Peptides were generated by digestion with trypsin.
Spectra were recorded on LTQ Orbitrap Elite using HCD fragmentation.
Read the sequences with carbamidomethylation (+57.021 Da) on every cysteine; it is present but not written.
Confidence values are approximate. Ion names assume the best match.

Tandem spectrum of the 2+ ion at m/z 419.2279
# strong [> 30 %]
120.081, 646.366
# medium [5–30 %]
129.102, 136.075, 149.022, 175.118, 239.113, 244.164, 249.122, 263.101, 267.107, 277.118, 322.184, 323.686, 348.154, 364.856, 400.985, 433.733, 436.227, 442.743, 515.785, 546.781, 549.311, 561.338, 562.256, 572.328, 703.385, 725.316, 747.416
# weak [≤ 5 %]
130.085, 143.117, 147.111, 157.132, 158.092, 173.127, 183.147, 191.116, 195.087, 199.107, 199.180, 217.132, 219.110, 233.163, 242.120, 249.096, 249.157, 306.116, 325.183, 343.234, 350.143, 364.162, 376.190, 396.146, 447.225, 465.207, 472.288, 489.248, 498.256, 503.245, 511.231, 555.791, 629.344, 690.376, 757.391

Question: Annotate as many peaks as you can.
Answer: y1 147.111 | y2 244.164 | y3 343.234 | y5 561.338 | y6 690.376 | b2 277.118 | b3 348.154 | y1-H2O 129.102 | y1-NH3 130.085 | y4-H2O 472.288 | a2 249.122 | int(EAFV) 447.225 | immonium F 120.081

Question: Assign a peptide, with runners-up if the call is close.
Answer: FEAFVPK 98%

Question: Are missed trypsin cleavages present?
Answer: No, none.

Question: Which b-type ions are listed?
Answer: b2 and b3.